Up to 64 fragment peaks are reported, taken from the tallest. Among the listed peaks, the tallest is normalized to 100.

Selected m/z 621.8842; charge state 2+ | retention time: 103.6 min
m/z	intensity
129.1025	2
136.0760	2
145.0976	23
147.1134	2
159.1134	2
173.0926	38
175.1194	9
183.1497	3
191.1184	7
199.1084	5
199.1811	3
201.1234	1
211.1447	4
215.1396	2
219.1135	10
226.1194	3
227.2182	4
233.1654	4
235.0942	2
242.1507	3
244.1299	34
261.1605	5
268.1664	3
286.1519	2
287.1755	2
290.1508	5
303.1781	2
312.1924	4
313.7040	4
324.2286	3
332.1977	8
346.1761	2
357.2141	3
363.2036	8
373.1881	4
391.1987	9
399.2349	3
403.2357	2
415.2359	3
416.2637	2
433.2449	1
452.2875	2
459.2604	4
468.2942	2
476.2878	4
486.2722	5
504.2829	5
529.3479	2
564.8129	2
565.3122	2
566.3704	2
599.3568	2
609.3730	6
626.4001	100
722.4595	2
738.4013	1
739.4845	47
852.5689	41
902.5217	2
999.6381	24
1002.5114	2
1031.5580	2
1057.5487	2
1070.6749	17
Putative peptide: TAAFLLPILQR
Match probability: 99%
Not ruled out: none in contention
Modified residues: none
Formula: C59H99N15O14
Calculated monoisotopic mass: 1241.7496 Da
Precursor error: +3.4 ppm
Protein match: Probable ATP-dependent RNA helicase DDX4 isoform X1 (ddx4, A0AC58GIH0)
Protein positions: 408-418
Residues the ladder does not order: T1-A2
Interpreted peaks: y5 626.4001; y6 739.4845; y7 852.5689; b2 173.0926; b3 244.1299; y8 999.6381; a2 145.0976; y9 1070.6749; int AF 219.1135; y1 175.1194; b4 391.1987; int AFL 332.1977; a4 363.2036; int AF-CO 191.1184; y5-NH3 609.3730; int FL 261.1605; b5-H2O 486.2722; b5 504.2829; int AAF 290.1508; int FL-CO 233.1654; int LP 211.1447; a5 476.2878; b4-H2O 373.1881; y5(2+) 313.7040; int LP-CO 183.1497; b3-H2O 226.1194; y3-NH3 399.2349; int LQ 242.1507; int LLP 324.2286; y3 416.2637; y2-NH3 286.1519; y6-NH3 722.4595; y2 303.1781; int PILQ 452.2875; b6-H2O 599.3568; int AAFL 403.2357; y4 529.3479

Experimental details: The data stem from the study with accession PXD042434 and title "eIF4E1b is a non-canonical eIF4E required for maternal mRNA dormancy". Biological source: Danio rerio. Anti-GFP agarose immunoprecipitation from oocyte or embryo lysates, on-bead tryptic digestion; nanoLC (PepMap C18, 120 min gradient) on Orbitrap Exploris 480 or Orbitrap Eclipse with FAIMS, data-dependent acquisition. enzyme=trypsin. Fragmentation method: HCD.